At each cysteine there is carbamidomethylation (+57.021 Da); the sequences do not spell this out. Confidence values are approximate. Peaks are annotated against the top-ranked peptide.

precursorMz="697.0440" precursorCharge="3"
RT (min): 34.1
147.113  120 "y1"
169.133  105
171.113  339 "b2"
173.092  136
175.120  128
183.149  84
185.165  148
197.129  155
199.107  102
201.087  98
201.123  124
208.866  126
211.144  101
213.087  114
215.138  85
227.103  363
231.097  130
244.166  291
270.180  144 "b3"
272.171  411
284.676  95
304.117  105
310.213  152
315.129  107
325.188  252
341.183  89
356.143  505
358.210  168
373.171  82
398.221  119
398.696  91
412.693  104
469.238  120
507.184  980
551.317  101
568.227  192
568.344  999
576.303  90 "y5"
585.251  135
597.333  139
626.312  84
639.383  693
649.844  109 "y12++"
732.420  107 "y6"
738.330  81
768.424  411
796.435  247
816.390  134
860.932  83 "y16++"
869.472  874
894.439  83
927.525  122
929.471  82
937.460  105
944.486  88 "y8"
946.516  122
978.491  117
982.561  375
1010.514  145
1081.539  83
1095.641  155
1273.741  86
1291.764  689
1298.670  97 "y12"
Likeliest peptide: GIVVTAYSPLGSPDRPFANK [90%]
PTMs: none
Elemental formula: C95H149N25O28
Precursor mass error: +4.7 ppm
Share of listed intensity explained: 9%
Backbone bonds with an ion: 8 of 19
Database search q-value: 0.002

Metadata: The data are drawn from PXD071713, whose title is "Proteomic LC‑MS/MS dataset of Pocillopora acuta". Material from Pocillopora acuta was analysed. Pools of 10 larvae extracted with TFA and neutralised with Tris, reduced (TCEP), alkylated (chloroacetamide), trypsin-digested and C18-desalted. NanoLC on CSH C18 with a 45 min gradient, Q Exactive HF, positive ESI, Top20 DDA. The sample: material: whole larvae (pool of 10); time: stage 4 settler. Digestion of the proteins employed trypsin. Fragmentation: HCD; instrument: Q Exactive HF.